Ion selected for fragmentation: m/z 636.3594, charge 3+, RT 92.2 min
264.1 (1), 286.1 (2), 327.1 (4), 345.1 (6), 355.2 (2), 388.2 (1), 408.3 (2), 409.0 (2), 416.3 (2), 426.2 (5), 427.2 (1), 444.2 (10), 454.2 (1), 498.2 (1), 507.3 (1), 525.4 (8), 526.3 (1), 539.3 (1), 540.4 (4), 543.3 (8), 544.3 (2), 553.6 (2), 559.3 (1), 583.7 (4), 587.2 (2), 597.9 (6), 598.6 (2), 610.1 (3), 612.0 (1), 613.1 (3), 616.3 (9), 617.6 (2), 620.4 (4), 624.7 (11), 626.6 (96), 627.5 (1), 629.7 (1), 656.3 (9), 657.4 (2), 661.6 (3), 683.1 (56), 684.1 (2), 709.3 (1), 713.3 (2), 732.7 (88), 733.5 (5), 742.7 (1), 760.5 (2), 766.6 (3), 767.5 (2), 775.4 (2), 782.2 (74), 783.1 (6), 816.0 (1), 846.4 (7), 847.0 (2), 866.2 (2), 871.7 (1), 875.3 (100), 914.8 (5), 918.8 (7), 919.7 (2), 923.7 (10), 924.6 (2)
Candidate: ASGEVVLGDVTLGAIHIQK [0.99]
Chemical formula: C84H143N23O27 | Calculated monoisotopic mass: 1906.0524 Da | Bonds covered: 10 of 18 | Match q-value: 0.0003 | Source protein: Leghemoglobin Lb120-8 (Q9SAZ1) | Residues: 78-96 | Observed mass: 1906.056 Da | Residues the ladder does not order: A1-S2, V10-L12, G13-I15, H16-K19
Peak identities: y4 = 525.4, y7 = 766.6, y10++ = 540.4, y11++ = 597.9, y12++ = 626.6, y13++ = 683.1, y14++ = 732.7, y15++ = 782.2, y16++ = 846.4, y17++ = 875.3, b4 = 345.1, b5 = 444.2, b6 = 543.3, b7 = 656.3, b8 = 713.3, y5-H2O = 620.4, b4-H2O = 327.1, b5-H2O = 426.2, b5-H2O M+1 = 427.2, y4 M+1 = 526.3, b6 M+1 = 544.3, b7 M+1 = 657.4, y7 M+1 = 767.5

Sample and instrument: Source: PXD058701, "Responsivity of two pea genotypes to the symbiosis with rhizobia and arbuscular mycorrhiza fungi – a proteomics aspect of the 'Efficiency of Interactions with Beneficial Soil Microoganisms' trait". Sample origin: Lathyrus oleraceus. Sample details: strain: k-3358 (low responsive); material: root; treatment: non-inoculated control; time: 4 weeks growth; medium: non-sterile soil. The digesting enzyme was trypsin. Spectra were acquired by CID fragmentation; the instrument was LTQ Orbitrap. Fragment masses are of low resolution, good to about 0.5 m/z.